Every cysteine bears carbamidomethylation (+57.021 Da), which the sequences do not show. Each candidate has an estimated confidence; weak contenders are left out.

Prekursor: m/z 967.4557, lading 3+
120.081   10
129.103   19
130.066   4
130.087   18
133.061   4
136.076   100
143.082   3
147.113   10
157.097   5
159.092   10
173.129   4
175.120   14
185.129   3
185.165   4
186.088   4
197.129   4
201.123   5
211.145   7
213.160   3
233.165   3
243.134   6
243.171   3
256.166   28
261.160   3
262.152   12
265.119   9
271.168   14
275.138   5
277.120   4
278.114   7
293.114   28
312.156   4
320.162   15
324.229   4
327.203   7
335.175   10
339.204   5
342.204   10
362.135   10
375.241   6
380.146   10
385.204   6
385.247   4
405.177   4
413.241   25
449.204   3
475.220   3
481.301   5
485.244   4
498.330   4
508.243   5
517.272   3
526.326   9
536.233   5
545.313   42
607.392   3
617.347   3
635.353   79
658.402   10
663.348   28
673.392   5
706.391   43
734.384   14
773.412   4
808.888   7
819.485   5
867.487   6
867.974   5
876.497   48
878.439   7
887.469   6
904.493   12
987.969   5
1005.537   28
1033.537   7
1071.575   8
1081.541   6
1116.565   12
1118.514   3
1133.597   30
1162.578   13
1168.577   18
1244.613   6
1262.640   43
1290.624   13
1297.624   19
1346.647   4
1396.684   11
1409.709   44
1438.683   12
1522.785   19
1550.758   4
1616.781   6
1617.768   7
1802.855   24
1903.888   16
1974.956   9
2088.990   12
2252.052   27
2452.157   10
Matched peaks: {"129.103": "a2", "130.087": "y1-NH3", "136.076": "imm. Y", "147.113": "y1", "157.097": "b2", "159.092": "imm. W", "320.162": "b3", "324.229": "int. LPL", "335.175": "y3", "362.135": "int. YES-H2O", "380.146": "int. YES", "449.204": "b4", "508.243": "a5", "536.233": "b5", "545.313": "y5", "658.402": "y6", "773.412": "y7", "808.888": "y15²⁺", "887.469": "y8", "987.969": "y18²⁺", "1081.541": "y10", "1168.577": "y11", "1297.624": "y12", "1396.684": "y13", "1616.781": "y15", "1802.855": "y16", "1903.888": "y17", "1974.956": "y18", "2088.990": "y19", "2252.052": "y20", "2452.157": "y22"}
Top candidate: GVYESIYNATWGYVESGHNDLPLGMK
Assignment confidence: very high, 99%
Monoisotopic mass: 2899.3487 Da; Share of listed intensity explained: 36%; Bonds covered: 20 of 25; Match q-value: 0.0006; Order not fixed by the main ion series: G1-V2, G12-Y13, G17-H18, P22-L23, G24-M25

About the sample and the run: Taxon: Trypanosoma brucei. Experimental condition: material: cells; time: bloodstream form. The peptides come from proteins digested with trypsin. Analysis was carried out on Q Exactive. Processing: isotope clusters collapsed and converted to charge 1; other peaks left as measured.